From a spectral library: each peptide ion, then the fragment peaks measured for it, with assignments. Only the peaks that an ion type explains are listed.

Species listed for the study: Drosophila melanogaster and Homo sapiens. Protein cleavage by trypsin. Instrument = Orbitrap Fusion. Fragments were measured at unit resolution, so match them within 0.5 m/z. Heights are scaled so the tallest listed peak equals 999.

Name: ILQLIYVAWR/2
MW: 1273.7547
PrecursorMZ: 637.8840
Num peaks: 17
136.07 488 Imm-Y
175.05 205 y1+
199.13 477 a2+
227.08 198 b2+
355.14 620 b3+
360.99 199 y2+
432.17 210 y3+
468.17 286 b4+
531.11 241 y4+
694.26 999 y5+
695.26 221 y5+ isotope
807.26 646 y6+
808.34 257 y6+ isotope
920.34 747 y7+
921.28 261 y7+ isotope
1048.37 458 y8+
1049.40 259 y8+ isotope
Conf.: very strong

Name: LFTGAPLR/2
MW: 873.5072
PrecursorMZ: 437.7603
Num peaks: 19
120.21 643 Imm-F
175.21 120 y1+
233.23 537 a2+
261.18 130 b2+
368.28 175 y3-NH3+
372.40 218 y7-H2O++
385.29 176 y3+
386.27 38 y3+ isotope
428.85 65 p-H2O++
456.27 72 y4+
513.31 340 y5+
514.28 86 y5+ isotope
596.33 31 y6-H2O+
597.30 37 y6-NH3+
614.32 999 y6+
615.25 289 y6+ isotope
743.36 96 y7-H2O+
761.34 169 y7+
762.29 72 y7+ isotope
Conf.: very strong

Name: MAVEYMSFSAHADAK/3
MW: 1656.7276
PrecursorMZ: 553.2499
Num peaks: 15
120.06 687 Imm-F
136.02 547 Imm-Y
147.10 379 y1+
175.06 999 a2+
203.11 729 b2+
218.16 558 y2+
541.13 338 y5+
612.22 239 y6+
614.23 263 y11++
669.72 270 y12-H2O++
699.33 441 y7+
846.24 356 y8+
933.27 801 y9+
934.32 252 y9+ isotope
1064.34 314 y10+
Conf.: very strong

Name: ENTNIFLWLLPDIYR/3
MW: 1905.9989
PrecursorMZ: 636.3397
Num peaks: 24
120.03 55 Imm-F
158.98 306 Imm-W
175.14 77 y1+
216.04 40 a2+
332.21 262 y5++
451.13 228 y3+
452.22 49 y3+ isotope
554.05 99 b5-H2O+
566.17 104 y4+
572.14 51 b5+
646.21 46 y5-NH3+
663.25 999 y5+
664.23 252 y5+ isotope
701.27 78 b6-H2O+
719.13 46 b6+
776.27 270 y6+
777.26 75 y6+ isotope
814.25 65 b7-H2O+
832.26 70 b7+
889.40 199 y7+ or y14++
1000.35 43 b8-H2O+
1018.27 56 b8+
1075.50 68 y8+
1076.49 34 y8+ isotope
Conf.: very strong

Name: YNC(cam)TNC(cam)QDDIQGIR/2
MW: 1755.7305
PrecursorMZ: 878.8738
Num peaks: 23
174.99 732 y1+
278.05 660 b2+
288.19 255 y2+
345.14 861 y3+
438.10 733 b3+
473.20 999 y4+
474.20 258 y4+ isotope
586.22 984 y5+
587.20 368 y5+ isotope
684.36 238 y6-NH3+
701.30 768 y6+
702.26 371 y6+ isotope
731.19 256 y12-H2O++
797.40 413 y13++
799.34 395 y7-NH3+
816.25 772 y7+
817.33 323 y7+ isotope
870.76 245 p-NH3++
944.31 796 y8+
945.28 510 y8+ isotope
1104.43 598 y9+
1218.35 368 y10+
1219.37 254 y10+ isotope
Conf.: very strong